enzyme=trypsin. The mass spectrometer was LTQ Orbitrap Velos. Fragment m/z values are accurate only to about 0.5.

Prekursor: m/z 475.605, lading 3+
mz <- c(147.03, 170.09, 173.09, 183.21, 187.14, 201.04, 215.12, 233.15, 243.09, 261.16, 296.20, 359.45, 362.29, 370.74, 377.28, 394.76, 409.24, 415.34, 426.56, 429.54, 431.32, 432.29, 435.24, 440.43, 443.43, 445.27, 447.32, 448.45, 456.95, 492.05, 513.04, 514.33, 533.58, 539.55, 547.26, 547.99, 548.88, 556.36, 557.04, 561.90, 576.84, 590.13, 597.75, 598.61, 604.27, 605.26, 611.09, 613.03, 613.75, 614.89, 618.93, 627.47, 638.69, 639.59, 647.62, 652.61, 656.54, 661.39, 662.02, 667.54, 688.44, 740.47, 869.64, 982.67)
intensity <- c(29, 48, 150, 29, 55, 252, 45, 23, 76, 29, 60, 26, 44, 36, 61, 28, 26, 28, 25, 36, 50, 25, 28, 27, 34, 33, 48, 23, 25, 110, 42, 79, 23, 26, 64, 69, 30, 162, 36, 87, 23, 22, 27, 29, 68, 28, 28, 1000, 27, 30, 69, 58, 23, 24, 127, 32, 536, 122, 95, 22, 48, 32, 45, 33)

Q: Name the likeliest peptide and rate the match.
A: LSLEIELLHTEK, probability 0.99

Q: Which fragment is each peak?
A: y1 = 147.03, y3 = 377.28, y4 = 514.33, y5 = 627.47, y6 = 740.47, y6^2 = 370.74, y7 = 869.64, y8 = 982.67, y8^2 = 492.05, y10^2 = 613.03, y11^2 = 656.54, b2 = 201.04, b4 = 443.43, y11-18^2 = 647.62, b2-18 = 183.21, a2 = 173.09, b5 or y9^2 = 556.36